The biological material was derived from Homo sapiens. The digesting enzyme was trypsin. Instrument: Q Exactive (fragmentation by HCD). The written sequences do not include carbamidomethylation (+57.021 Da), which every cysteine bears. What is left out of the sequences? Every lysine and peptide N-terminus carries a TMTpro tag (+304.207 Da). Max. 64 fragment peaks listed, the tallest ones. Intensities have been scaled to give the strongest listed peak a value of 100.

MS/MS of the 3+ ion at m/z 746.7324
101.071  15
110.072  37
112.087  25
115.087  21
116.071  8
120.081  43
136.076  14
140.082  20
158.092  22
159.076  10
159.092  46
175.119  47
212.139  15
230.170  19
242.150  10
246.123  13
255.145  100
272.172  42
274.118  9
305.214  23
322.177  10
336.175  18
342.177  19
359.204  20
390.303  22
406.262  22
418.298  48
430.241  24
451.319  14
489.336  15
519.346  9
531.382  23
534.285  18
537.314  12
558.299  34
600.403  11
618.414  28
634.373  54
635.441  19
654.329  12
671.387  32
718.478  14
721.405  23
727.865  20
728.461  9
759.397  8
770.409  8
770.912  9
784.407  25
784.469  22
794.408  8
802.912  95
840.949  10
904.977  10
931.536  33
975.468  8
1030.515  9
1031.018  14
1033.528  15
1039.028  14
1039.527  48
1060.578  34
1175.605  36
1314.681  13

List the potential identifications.
TLDSWRDEFLIQASPR
Match confidence: 99%
Other possibilities: none

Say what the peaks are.
  101.071 imm. Q
  112.087 imm. R-17
  120.081 imm. F
  158.092 y1-17
  159.076 AS internal
  159.092 imm. W
  175.119 y1
  242.150 IQ internal
  246.123 SW-28 internal
  255.145 y2-17
  272.172 y2
  274.118 SW internal
  305.214 whole tag
  342.177 y3-17
  359.204 y3
  406.262 b1
  430.241 y4
  519.346 b2
  558.299 y5
  634.373 b3
  654.329 b8^2
  671.387 y6
  721.405 b4
  727.865 b9^2
  759.397 y12^2
  784.407 b10^2
  784.469 y7
  802.912 y13^2
  840.949 b11^2
  904.977 b12^2
  931.536 y8
  1060.578 y9
  1175.605 y10
  1314.681 y11-17

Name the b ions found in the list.
b1, b2, b3, b4, b8, b9, b10, b11 and b12.

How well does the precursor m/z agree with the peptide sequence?
Calculated m/z: 746.7328; error: -0.5 ppm.